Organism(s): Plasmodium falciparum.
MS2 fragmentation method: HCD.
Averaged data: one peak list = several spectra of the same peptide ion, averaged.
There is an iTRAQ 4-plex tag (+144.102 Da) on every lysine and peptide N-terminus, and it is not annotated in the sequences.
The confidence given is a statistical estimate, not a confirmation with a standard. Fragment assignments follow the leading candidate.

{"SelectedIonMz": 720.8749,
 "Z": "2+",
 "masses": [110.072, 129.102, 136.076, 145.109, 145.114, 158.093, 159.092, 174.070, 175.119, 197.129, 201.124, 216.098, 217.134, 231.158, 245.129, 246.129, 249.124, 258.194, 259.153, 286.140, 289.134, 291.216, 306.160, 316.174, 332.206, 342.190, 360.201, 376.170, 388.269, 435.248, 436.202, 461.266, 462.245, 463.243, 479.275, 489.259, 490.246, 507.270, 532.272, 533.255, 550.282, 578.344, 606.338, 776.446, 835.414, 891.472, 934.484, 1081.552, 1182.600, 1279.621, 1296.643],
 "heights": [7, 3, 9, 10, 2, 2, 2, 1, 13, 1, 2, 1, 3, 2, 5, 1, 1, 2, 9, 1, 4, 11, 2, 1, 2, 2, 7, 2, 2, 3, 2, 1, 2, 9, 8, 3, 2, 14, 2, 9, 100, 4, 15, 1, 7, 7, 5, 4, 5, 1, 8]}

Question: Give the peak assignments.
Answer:
y1	175.119
y2	306.160
y4	550.282
y7	835.414
y8	934.484
y9	1081.552
y10	1182.600
b1	259.153
b2	360.201
b3	507.270
b4	606.338
b6	776.446
b7	891.472
y1-NH3	158.093
y2-NH3	289.134
y3-NH3	436.202
y4-NH3	533.255
y9-H2O++	532.272
b2-H2O	342.190
b3-H2O	489.259
b3-NH3	490.246
a1	231.158
a2	332.206
a3	479.275
a4	578.344
internal PF-CO	217.134
internal PF	245.129
internal TF	249.124
internal LGD	286.140
internal PFM	376.170
intact tag	145.109
internal PF 13C	246.129

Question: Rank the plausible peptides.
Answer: NTFVLGDPFMR - confident